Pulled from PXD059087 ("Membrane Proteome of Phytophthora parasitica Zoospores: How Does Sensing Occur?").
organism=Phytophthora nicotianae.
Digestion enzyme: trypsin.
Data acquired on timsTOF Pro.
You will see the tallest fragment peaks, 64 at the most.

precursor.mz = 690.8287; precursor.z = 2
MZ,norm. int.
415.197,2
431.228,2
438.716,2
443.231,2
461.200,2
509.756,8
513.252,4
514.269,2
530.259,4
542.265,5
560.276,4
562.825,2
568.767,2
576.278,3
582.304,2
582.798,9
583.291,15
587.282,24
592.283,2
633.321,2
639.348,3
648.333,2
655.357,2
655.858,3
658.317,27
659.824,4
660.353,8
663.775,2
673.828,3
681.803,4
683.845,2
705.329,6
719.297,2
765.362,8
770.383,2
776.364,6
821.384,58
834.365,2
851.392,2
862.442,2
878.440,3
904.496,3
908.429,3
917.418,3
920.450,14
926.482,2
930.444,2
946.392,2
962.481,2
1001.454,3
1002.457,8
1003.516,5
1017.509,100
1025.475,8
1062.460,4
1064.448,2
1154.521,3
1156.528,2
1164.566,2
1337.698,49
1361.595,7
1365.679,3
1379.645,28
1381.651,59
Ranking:
- ESFPVYAGPEQ(deam)R | 95%
Formula: C62H89N15O21
Share of listed intensity explained: 48%
Bond coverage: 7 of 11
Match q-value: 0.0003
Precursor neutral mass: 1379.643 Da
Fragment assignments: y4 (530.259), y5 (587.282), y6 (658.317), y7 (821.384), y8 (920.450), y9 (1017.509), y10 (1164.566), y10²⁺ (582.798), b4 (461.200), b5 (560.276), b8 (851.392), y3-H2O (415.197), b5-H2O (542.265), b6-H2O (705.329), b7-H2O (776.364), b9-H2O (930.444), int(SFPV) (431.228)